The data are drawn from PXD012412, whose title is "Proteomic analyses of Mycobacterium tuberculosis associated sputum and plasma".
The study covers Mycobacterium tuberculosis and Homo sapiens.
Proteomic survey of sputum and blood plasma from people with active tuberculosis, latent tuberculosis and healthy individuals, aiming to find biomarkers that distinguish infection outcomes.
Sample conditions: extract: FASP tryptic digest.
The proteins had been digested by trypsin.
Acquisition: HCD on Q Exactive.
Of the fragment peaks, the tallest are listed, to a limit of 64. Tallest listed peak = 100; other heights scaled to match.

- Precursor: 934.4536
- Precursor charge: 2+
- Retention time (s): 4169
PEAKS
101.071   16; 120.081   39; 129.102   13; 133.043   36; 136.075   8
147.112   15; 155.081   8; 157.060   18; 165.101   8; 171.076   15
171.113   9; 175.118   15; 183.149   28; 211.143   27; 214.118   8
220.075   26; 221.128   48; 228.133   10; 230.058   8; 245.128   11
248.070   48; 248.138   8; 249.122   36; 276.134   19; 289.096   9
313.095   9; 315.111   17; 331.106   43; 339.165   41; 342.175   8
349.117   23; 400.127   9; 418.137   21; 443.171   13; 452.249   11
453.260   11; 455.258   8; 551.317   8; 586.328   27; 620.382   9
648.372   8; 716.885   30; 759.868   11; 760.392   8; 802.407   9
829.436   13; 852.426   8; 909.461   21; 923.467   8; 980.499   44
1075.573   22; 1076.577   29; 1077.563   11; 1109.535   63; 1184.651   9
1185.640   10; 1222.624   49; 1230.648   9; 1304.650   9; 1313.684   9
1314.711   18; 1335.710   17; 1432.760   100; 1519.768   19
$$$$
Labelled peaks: y1 +K (147.112), y6 (909.461), y7 +A (980.499), y8 +E (1109.535), y9 +L (1222.624), y10 +L (1335.710), y11 +P (1432.760), y11^2 (716.885), y12^2 +S (760.392), b2 +C(cam)S (248.070), b3 +T (349.117), y1-H2O (129.102), y13-NH3^2 (802.407), b2-H2O (230.058), b3-H2O (331.106), b4-H2O (418.137), a1 (133.043), a2 (220.075), int. PL-CO (183.149), int. PL (211.143), imm. F (120.081)
Possible peptides:
1. C(cam)STSPLLEAC(cam)E(cam)FLRK, about even, 50%